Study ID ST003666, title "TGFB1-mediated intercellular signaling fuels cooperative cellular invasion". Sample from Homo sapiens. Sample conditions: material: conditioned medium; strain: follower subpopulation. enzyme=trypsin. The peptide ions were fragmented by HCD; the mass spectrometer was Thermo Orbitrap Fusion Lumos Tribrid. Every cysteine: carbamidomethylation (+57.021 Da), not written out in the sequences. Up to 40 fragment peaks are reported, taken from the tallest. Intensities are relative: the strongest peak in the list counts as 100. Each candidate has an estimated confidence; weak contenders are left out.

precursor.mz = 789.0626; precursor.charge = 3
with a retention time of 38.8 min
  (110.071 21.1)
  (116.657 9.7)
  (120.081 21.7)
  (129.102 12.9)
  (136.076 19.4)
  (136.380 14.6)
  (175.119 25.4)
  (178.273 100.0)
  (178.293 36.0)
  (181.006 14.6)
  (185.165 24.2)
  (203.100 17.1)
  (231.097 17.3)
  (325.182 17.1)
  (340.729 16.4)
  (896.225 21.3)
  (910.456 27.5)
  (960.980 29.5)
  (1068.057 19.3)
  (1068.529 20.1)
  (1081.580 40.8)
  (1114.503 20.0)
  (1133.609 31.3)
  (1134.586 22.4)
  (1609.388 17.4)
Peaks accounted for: 120.081 is Imm-F, 175.119 is y1, 203.100 is a2, 231.097 is b2, 910.456 is y17^2+, 960.980 is y18^2+, 1081.580 is y10, 1114.503 is b10
Proposed peptide: TETITGFQVDAVPANGQTPIQR and a sodium ion in place of a proton (+21.982 Da), position not fixed by the fragments - toss-up
Measured neutral mass: 2364.166 Da